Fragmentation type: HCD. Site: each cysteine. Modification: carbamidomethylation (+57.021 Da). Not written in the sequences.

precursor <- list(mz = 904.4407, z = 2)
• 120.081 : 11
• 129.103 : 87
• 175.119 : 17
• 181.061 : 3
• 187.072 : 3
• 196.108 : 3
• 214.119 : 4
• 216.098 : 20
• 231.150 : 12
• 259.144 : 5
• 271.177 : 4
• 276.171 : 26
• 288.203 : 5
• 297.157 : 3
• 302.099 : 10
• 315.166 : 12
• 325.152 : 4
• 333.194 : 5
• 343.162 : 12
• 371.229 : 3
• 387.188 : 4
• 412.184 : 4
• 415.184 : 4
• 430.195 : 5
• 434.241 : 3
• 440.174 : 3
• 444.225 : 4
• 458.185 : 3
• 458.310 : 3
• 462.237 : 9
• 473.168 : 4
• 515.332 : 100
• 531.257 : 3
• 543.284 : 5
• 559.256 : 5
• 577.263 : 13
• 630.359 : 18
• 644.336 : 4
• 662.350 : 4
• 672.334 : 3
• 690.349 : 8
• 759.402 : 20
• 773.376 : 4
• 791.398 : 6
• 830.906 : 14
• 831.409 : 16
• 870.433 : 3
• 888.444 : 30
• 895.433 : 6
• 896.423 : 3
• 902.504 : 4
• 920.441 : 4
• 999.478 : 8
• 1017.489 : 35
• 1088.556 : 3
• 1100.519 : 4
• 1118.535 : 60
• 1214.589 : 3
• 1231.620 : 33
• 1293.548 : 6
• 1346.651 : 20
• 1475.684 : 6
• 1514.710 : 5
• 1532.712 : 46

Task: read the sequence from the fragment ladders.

Precursor: m/z 904.4407; charge: 2+; neutral mass: 1806.867 Da.

Stepping through the y ions from the C-terminus, beginning from water plus a proton (19.018):
y1 175.119: +156.101 = R
y2 288.203: +113.084 = L/I
y4 458.310: +170.107 = possibly A + V, or G + L/I
y5 515.332: +57.022 = G
y6 630.359: +115.027 = D
y7 759.402: +129.043 = E
y8 888.444: +129.042 = E
y9 1017.489: +129.045 = E
y10 1118.535: +101.046 = T
y11 1231.620: +113.085 = L/I
y12 1346.651: +115.031 = D
y13 1475.684: +129.033 = E
y14 1532.712: +57.028 = G
Gap from the last y ion to MH+: 275.16 = possibly F + K

b ladder, read from the N-terminal end, beginning with a proton (1.007):
b2 276.171: +275.164 = possibly F + K
b3 333.194: +57.023 = G
b4 462.237: +129.043 = E
b5 577.263: +115.026 = D
b6 690.349: +113.086 = L/I
b7 791.398: +101.049 = T
b8 920.441: +129.043 = E
b 1293.548: +373.107 = an unread stretch

Result: {275.164}GEDLTEEEDG{170.107}LR, incomplete where a mass is shown. I and L are not distinguished.

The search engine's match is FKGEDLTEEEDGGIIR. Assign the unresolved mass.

275.164 Da is FK, whose residues add up to 275.163.
170.107 Da is GI, whose residues add up to 170.106.
Peptide mass: 1806.864 Da (calculated).

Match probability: 99%
Peak assignments: y(1)+ 175.119; y(2)+ 288.203; y(4)+ 458.310; y(5)+ 515.332; y(6)+ 630.359; y(7)+ 759.402; y(8)+ 888.444; y(9)+ 1017.489; y(10)+ 1118.535; y(11)+ 1231.620; y(12)+ 1346.651; y(13)+ 1475.684; y(14)+ 1532.712; y(15)++ 830.906; b(2)+ 276.171; b(3)+ 333.194; b(4)+ 462.237; b(5)+ 577.263; b(6)+ 690.349; b(7)+ 791.398; b(8)+ 920.441; b(11)+ 1293.548; y(2)-NH3+ 271.177; y(8)-H2O+ 870.433; y(9)-H2O+ 999.478; y(10)-H2O+ 1100.519; y(11)-NH3+ 1214.589; y(14)-H2O+ 1514.710; b(2)-NH3+ 259.144; b(4)-H2O+ 444.225; b(5)-H2O+ 559.256; b(6)-H2O+ 672.334; a(4)+ 434.241; a(6)+ 662.350; p-H2O++ 895.433; GE internal 187.072; KGE-H2O internal 297.157; GED internal 302.099; KGE internal 315.166; DGGI internal 343.162; GEDL internal 415.184; KGED internal 430.195; immonium F 120.081; y(15)++ M+1 831.409